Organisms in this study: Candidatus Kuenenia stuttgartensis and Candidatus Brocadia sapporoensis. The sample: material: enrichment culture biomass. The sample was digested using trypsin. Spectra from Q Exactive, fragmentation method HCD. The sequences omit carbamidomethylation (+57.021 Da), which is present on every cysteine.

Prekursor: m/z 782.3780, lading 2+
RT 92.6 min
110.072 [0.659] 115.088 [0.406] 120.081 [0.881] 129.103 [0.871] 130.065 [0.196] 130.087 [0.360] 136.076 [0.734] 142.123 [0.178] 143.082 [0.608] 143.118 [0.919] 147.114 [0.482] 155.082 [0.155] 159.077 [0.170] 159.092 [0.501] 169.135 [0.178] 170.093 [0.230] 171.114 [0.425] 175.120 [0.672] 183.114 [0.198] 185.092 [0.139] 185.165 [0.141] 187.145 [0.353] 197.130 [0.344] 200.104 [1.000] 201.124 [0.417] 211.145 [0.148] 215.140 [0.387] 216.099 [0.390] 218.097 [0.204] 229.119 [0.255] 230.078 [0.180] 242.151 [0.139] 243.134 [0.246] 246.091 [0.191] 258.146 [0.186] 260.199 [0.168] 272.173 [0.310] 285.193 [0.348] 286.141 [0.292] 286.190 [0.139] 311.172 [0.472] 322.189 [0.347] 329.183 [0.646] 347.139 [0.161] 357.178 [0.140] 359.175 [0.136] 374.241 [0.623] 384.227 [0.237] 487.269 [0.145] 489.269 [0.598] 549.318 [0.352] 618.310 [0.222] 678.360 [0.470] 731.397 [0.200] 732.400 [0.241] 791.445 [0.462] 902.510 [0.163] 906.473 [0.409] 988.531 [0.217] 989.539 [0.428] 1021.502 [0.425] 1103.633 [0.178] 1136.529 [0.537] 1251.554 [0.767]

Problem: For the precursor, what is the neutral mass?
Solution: 1562.741 Da [(m/z − 1.00728) × 2].

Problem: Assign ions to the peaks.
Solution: 200.104 is b3, 120.081 is F immonium, 1251.554 is y10, 175.120 is y1, 143.082 is b2, 1136.529 is y9, 678.360 is y5, 791.445 is y6, 1021.502 is y8, 906.473 is y7, 115.088 is a2, 549.318 is y4, 322.189 is y2, 286.141 is GLD internal, 357.178 is IEN internal, 242.151 is AGL internal

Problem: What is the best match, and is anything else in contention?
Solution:
* AAGLDDDDIENIFR (high)

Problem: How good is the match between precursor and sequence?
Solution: +12.9 ppm, based on a calculated m/z of 782.3679.

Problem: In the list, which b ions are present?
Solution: b2 and b3.

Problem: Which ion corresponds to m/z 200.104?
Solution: m/z 200.104 is due to b3, that is, the first 3 residues (AAG), charge 1+.

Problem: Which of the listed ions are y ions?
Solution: y1, y2, y4, y5, y6, y7, y8, y9 and y10.